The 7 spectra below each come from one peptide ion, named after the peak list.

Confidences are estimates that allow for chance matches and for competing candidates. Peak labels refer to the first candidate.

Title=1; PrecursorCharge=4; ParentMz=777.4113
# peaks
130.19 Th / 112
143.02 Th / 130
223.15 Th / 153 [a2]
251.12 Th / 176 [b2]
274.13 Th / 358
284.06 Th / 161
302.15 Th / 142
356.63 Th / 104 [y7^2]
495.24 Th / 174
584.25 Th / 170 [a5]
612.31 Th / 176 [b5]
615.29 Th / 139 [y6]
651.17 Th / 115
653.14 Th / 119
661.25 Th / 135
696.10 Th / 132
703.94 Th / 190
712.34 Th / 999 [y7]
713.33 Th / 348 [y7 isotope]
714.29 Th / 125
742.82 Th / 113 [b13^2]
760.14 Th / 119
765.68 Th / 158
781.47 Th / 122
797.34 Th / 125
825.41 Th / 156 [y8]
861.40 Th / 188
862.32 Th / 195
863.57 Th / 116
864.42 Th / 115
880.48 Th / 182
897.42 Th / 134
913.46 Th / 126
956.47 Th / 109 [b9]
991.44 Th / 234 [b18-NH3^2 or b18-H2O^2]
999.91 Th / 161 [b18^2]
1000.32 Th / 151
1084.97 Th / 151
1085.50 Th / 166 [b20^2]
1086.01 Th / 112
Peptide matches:
  HLVFDLSGSDLHYLEGQSIGIIPPGKDAK 0.90

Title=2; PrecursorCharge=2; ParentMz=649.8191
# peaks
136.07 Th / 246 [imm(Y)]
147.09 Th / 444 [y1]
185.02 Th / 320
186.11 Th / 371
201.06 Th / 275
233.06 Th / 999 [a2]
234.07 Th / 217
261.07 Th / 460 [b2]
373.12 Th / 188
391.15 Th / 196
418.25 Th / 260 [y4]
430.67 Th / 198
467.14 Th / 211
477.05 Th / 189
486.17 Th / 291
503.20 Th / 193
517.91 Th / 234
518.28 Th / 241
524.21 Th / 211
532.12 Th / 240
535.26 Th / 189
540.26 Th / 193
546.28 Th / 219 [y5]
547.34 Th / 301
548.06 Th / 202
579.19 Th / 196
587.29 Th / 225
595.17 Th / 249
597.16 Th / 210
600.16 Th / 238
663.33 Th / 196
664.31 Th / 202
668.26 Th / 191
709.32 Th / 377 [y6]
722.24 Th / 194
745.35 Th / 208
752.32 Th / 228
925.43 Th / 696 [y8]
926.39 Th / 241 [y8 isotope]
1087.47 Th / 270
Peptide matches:
  EMISEYQTAVK 0.99

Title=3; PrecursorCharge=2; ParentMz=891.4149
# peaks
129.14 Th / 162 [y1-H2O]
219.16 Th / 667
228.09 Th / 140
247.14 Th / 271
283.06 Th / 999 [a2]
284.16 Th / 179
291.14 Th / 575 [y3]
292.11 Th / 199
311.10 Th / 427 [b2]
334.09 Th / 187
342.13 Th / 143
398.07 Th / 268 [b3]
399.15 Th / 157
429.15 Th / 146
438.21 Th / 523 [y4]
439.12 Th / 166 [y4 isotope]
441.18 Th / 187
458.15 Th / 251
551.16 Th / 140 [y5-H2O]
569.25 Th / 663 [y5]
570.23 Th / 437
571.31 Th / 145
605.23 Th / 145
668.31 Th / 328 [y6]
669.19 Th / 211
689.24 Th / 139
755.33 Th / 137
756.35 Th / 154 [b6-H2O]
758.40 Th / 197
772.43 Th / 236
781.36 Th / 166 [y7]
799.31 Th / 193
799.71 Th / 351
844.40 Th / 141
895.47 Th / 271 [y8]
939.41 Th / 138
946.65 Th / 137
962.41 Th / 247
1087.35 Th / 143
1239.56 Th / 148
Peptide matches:
  M[+15.9949]YSFDNLNLVMFSGK 0.99

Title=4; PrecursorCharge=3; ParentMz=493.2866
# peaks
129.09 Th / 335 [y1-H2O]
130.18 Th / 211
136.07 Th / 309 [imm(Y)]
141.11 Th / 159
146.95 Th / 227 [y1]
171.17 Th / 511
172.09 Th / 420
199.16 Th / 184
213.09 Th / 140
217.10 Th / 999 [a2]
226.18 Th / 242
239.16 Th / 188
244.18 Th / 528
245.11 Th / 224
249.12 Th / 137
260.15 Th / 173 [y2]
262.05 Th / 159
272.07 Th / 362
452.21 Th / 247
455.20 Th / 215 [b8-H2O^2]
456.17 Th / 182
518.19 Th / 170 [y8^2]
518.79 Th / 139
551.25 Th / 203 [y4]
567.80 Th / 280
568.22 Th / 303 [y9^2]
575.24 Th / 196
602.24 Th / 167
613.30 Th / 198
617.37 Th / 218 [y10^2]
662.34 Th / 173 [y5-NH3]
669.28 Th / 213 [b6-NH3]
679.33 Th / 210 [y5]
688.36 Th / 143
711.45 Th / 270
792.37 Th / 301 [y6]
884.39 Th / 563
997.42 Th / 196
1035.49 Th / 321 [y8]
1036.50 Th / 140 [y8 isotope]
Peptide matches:
  MIVVDKLQQYLK 0.99

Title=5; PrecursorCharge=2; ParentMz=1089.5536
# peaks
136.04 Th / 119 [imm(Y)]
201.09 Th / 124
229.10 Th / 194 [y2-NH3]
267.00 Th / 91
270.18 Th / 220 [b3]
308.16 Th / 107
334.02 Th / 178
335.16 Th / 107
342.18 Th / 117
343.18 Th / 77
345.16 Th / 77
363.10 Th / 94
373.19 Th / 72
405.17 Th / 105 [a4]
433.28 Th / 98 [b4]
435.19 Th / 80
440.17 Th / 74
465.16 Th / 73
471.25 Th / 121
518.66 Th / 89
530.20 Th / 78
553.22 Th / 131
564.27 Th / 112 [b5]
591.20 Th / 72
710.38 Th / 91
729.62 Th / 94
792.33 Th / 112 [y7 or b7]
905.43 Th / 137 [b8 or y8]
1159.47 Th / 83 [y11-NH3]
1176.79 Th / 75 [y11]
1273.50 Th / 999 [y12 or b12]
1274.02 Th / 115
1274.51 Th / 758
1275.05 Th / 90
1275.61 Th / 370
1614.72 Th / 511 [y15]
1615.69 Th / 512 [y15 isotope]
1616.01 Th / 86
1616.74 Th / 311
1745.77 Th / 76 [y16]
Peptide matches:
  VGIYMPMIPEAAIAMLAC[+57.0215]AR 0.90

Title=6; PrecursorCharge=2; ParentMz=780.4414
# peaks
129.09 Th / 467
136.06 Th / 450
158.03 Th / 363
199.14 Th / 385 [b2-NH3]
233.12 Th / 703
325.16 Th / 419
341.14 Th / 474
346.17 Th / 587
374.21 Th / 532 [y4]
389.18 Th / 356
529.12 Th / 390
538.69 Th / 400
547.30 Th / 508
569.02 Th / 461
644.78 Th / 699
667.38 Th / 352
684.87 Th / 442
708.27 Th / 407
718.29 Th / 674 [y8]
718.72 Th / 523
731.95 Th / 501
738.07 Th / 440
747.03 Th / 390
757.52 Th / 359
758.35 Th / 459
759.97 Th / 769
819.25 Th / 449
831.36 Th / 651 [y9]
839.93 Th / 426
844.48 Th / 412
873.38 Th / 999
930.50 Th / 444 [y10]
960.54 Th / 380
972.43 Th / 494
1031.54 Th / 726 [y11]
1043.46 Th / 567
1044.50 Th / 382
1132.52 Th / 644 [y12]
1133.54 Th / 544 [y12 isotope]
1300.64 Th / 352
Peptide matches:
  KSVITTVISAADAAGR 0.90

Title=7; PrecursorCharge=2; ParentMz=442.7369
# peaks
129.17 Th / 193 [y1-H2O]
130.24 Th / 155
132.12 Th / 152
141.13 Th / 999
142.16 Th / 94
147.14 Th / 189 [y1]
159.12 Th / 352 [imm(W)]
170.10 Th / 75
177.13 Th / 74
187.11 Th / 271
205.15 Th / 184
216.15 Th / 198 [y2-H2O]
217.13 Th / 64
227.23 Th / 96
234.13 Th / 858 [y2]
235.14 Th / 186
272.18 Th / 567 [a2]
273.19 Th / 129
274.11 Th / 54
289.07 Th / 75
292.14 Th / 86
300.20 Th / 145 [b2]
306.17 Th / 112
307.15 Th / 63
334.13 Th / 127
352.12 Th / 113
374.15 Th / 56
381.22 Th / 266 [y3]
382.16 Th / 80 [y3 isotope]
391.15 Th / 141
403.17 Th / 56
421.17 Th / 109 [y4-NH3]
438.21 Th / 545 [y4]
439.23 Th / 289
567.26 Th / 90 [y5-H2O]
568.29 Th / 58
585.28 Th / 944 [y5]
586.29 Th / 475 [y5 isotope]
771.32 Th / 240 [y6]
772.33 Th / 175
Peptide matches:
  LWFGFSK 0.99

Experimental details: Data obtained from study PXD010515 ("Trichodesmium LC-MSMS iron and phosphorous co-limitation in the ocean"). This sample is of Trichodesmium erythraeum IMS101 origin. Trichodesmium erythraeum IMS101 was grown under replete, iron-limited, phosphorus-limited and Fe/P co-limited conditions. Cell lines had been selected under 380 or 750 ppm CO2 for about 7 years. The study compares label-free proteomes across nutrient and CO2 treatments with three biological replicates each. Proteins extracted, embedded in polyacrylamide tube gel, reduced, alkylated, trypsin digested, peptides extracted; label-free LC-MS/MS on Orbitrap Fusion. Experimental condition: strain: IMS101. Peptides were produced with trypsin as the protease. For these measurements the instrument was Orbitrap Fusion. Low-resolution MS/MS; allow 0.5 m/z on fragment masses.